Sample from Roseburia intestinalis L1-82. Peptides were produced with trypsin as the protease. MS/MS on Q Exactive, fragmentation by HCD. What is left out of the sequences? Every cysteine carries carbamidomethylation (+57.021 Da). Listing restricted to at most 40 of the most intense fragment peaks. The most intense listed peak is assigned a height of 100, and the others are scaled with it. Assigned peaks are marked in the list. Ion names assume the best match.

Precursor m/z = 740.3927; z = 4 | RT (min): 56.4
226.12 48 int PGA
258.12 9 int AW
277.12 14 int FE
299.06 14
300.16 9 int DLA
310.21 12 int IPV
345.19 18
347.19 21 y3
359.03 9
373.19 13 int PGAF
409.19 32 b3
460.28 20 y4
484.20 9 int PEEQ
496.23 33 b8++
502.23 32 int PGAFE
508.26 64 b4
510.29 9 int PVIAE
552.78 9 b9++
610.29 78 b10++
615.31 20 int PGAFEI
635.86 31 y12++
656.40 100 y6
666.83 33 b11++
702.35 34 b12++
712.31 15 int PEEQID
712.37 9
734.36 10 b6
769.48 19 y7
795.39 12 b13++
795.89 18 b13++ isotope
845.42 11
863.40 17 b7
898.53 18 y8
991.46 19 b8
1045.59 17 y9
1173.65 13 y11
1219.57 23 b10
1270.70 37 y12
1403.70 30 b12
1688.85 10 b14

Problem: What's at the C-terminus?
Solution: Lysine, written K.

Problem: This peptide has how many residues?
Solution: Its length is 26 residues.

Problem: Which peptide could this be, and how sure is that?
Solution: RHDVPEEQIDLAWVPGAFEIPVIAEK (near certain, 99%)

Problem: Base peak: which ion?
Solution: The m/z 656.40 peak is y6, meaning the last 6 residues (PVIAEK), charge 1+.